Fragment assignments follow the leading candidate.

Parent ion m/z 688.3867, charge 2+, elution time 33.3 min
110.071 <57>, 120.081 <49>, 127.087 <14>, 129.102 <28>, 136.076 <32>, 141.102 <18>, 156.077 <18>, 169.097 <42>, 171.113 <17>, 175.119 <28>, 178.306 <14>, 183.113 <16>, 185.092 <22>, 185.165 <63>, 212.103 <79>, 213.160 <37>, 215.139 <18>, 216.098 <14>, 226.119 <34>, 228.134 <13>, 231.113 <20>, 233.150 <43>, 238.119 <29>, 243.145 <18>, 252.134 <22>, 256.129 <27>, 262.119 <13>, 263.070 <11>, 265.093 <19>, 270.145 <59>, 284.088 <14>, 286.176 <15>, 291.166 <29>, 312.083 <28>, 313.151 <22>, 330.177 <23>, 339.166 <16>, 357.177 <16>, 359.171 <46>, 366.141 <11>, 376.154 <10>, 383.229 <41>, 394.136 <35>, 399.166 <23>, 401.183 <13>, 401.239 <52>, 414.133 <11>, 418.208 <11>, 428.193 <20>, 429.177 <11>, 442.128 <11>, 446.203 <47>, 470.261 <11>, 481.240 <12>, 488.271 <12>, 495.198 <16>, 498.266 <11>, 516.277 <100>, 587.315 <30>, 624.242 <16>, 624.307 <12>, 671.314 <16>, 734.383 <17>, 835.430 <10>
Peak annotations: 291.166 = y3+ +SGK; 516.277 = y5+ +PQ; 587.315 = y6+ +A; 734.383 = y7+ +F; 835.430 = y8+ +T; 213.160 = b2+ +LV; 129.102 = y1-H2O+; 498.266 = y5-H2O+; 185.165 = a2+; 313.151 = int(PQS); 120.081 = Imm-F
Possible peptides:
1) LVLNTTFAPQSGK (90%)
Mods: none
Molecular formula: C62H102N16O19
Calculated mass: 1374.7507 Da
Cleavages seen: 6 of 12
Protein's organism: Scylla paramamosain
Neutral mass: 1374.759 Da
Order not fixed by the main ion series: L1-V2, L3-T5, P9-Q10, S11-K13

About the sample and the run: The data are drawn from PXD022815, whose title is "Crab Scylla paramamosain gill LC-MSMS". The sample under study is from Scylla paramamosain. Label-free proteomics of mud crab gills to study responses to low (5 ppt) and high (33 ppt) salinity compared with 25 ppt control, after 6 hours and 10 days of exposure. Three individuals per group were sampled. For digestion, trypsin was used. The peptide ions were fragmented by HCD; the mass spectrometer was Orbitrap Fusion Lumos.